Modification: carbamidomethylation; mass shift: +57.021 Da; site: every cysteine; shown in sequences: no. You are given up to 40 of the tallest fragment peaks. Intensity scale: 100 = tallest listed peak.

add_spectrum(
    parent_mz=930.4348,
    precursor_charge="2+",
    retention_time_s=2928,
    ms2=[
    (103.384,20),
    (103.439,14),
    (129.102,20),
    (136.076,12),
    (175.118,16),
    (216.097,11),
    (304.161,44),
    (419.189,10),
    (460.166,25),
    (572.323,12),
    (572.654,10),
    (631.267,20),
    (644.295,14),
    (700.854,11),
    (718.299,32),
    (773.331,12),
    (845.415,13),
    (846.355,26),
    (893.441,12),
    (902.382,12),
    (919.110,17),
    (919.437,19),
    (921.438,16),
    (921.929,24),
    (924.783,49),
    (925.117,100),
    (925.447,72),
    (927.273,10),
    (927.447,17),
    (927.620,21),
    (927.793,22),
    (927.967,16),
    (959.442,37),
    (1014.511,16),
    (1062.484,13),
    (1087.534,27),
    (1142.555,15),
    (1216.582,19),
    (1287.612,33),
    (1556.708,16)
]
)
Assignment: TNEDIAEKLQSPDDER (prob. 0.99)
Molecular formula: C75H122N22O33; Calculated mass: 1858.8545 Da; Precursor error: +0.3 ppm; Matched intensity: 47%; Bond coverage: 12 of 15; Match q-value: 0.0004; Neutral mass: 1858.855 Da; Termini: one end was not made by the enzyme; Residues the ladder does not order: T1-N2, E3-D4, P12-D13
Assignments: y1 = 175.118; b2 = 216.097; y2 = 304.161; y3 = 419.189; b4 = 460.166; y5 = 631.267; b6 = 644.295; y12²⁺ = 700.854; y6 = 718.299; b7 = 773.331; y7 = 846.355; precursor-H2O²⁺ = 921.438; precursor-NH3²⁺ = 921.929; y8 = 959.442; b9 = 1014.511; y9 = 1087.534; b10 = 1142.555; y10 = 1216.582; y11 = 1287.612; b14 = 1556.708

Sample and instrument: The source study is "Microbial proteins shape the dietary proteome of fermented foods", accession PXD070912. Experimental condition: material: tempeh; extract: SDS lysate, S-Trap tryptic peptides. Protease for the digest: trypsin. Acquisition details: instrument Orbitrap Exploris 480, fragmentation HCD.